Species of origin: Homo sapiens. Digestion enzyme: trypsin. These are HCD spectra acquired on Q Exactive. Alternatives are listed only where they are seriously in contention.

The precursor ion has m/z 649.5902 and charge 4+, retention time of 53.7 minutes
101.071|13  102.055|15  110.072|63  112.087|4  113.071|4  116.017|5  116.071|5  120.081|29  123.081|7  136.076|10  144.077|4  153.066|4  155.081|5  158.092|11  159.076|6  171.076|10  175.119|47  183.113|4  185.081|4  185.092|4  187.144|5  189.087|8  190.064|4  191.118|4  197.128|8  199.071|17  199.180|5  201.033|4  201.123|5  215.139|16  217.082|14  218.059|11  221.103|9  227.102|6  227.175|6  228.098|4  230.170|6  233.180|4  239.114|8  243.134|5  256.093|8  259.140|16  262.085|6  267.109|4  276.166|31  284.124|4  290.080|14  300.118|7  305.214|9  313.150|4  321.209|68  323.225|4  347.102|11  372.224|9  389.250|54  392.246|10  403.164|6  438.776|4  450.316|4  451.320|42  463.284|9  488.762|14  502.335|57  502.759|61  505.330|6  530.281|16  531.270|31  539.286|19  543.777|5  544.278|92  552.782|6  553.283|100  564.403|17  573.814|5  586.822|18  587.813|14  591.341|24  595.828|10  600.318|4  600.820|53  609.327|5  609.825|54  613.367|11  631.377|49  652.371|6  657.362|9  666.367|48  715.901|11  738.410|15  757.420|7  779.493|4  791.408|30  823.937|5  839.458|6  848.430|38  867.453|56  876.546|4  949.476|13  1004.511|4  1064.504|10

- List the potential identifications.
  #1 [+304.2071]-SAQFEHTLLVTDTGC[+57.0215]EILTR, 0.99

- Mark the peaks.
  175.119 (y1 +R), 276.166 (y2 +T), 389.250 (y3 +L), 502.335 (y4 +I), 631.377 (y5 +E), 791.408 (y6 +C[+57.0215]), 848.430 (y7 +G), 949.476 (y8 +T), 1064.504 (y9 +D), 392.246 (b1 +[+304.2071]-S), 463.284 (b2 +A), 591.341 (b3 +Q), 738.410 (b4 +F), 867.453 (b5 +E), 1004.511 (b6 +H), 502.759 (b6^2), 553.283 (b7^2 +T), 609.825 (b8^2 +L), 666.367 (b9^2 +L), 715.901 (b10^2 +V), 823.937 (b12^2 +TD), 158.092 (y1-NH3), 259.140 (y2-NH3), 372.224 (y3-NH3), 613.367 (y5-H2O), 544.278 (b7-H2O^2), 600.820 (b8-H2O^2), 657.362 (b9-H2O^2), 757.420 (b11-H2O^2), 839.458 (a5), 159.076 (int. TG), 183.113 (int. VT-H2O), 187.144 (int. TL-CO), 189.087 (int. TD-CO), 190.064 (int. GC[+57.0215]-CO), 197.128 (int. TL-H2O), 199.071 (int. TD-H2O), 199.180 (int. LL-CO), 201.123 (int. VT), 215.139 (int. TL), 217.082 (int. TD), 218.059 (int. GC[+57.0215]), 221.103 (int. HT-H2O), 227.175 (int. LL), 239.114 (int. HT), 243.134 (int. EI), 262.085 (int. C[+57.0215]E-CO), 267.109 (int. EH), 290.080 (int. C[+57.0215]E), 347.102 (int. GC[+57.0215]E), 403.164 (int. C[+57.0215]EI), 101.071 (Q immonium), 102.055 (E immonium), 110.072 (H immonium), 112.087 (R-NH3 immonium), 120.081 (F immonium), 305.214 (tag ion)

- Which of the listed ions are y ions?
  y1, y2, y3, y4, y5, y6, y7, y8 and y9.